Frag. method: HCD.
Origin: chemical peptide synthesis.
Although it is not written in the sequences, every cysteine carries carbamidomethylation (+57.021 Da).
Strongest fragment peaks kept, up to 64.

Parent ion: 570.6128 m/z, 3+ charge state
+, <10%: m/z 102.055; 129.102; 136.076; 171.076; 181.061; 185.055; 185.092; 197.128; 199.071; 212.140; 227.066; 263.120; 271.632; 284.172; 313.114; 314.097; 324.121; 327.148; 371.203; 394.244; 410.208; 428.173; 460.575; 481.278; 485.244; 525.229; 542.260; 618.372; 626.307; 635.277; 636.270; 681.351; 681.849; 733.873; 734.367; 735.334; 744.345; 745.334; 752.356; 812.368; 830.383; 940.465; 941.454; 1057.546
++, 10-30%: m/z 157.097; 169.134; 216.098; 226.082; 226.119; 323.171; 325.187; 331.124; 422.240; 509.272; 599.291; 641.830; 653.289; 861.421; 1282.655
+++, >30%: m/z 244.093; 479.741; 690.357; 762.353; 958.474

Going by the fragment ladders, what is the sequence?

For the precursor at m/z 570.6128 in charge state 3+, the neutral mass is 1708.817 Da.

We read the y series from the C-terminus, starting from water plus a proton (19.018):
y2 284.172: +265.154 = possibly H + K (order not shown)
y3 371.203: +87.031 = S
y4 485.244: +114.041 = N
y5 599.291: +114.047 = N
y6 762.353: +163.062 = Y
y7 861.421: +99.068 = V
y8 958.474: +97.053 = P
y9 1057.546: +99.072 = V
y11 1282.655: +225.109 = possibly P + Q (order not shown)
Delta mass, final y ion to intact peptide (MH+): 427.17 = an unread stretch

Beginning at a proton (1.007), read the b ions from the N-terminus:
b2 244.093: +243.086 = possibly D + Q, or E + N, or G + W (order not shown)
b3 331.124: +87.031 = S
b4 428.173: +97.049 = P
b5 525.229: +97.056 = P
b6 653.289: +128.060 = Q
b7 752.356: +99.067 = V

Sequence with mass gaps: <gap 243.086>SPPQVPVYNNS<gap 265.154>.

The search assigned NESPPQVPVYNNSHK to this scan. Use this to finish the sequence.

Gap 243.086 -> NE (243.086)
Gap 265.154 -> HK (265.154)
Peptide mass: 1708.817 Da (calculated).

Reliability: very strong, 99%
Assigned peaks: 284.172 (y_2), 371.203 (y_3), 485.244 (y_4), 599.291 (y_5), 762.353 (y_6), 861.421 (y_7), 958.474 (y_8), 479.741 (y_8^2), 1057.546 (y_9), 1282.655 (y_11), 641.830 (y_11^2), 690.357 (y_12^2), 460.575 (y_12^3), 733.873 (y_13^2), 244.093 (b_2), 331.124 (b_3), 428.173 (b_4), 525.229 (b_5), 653.289 (b_6), 752.356 (b_7), 129.102 (y_1-H2O), 744.345 (y_6-H2O), 940.465 (y_8-H2O), 941.454 (y_8-NH3), 681.351 (y_12-H2O^2), 681.849 (y_12-NH3^2), 226.082 (b_2-H2O), 227.066 (b_2-NH3), 313.114 (b_3-H2O), 314.097 (b_3-NH3), 635.277 (b_6-H2O), 735.334 (b_7-NH3), 216.098 (a_2), 157.097 (int SP-CO), 169.134 (int VP-CO), 185.092 (int SP), 197.128 (int VP), 226.119 (int PQ), 323.171 (int PPQ), 325.187 (int PQV), 422.240 (int PPQV), 102.055 (imm E), 136.076 (imm Y)